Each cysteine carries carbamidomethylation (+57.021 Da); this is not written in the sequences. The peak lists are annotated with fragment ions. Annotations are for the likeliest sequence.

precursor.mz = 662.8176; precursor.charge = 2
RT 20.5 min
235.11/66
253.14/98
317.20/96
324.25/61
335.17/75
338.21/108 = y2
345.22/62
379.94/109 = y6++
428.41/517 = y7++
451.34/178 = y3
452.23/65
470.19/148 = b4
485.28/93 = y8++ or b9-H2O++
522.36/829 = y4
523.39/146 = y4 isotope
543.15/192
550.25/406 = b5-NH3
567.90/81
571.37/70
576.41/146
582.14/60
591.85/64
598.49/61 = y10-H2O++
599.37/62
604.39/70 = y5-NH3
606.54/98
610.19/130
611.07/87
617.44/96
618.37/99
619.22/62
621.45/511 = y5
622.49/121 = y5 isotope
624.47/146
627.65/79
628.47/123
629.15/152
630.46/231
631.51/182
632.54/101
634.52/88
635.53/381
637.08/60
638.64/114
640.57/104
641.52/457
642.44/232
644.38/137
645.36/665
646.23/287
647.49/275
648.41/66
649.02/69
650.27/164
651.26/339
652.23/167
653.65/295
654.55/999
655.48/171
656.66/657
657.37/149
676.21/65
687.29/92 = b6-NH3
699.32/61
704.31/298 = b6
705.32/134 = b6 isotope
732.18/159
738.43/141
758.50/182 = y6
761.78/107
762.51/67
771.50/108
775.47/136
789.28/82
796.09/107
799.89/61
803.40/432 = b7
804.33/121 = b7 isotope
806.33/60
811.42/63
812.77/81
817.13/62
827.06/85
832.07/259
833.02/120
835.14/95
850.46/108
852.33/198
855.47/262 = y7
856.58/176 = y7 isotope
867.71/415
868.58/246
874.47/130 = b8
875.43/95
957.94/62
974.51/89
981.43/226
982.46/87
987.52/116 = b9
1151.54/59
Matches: {"(pyro)-QEDNPHVALYR": "99%"}
PTMs: cyclisation to pyroglutamate on the N-terminus; Elemental formula: C58H85N17O19; Precursor mass error: -0.1 ppm; Matched intensity: 30%; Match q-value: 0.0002; Species: Equus caballus

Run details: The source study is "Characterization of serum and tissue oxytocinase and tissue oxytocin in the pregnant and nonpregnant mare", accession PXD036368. Organism(s): Equus caballus. Digestion of the proteins employed trypsin. Tandem mass spectra were obtained on Orbitrap Fusion. Fragment tolerance: 0.5 m/z.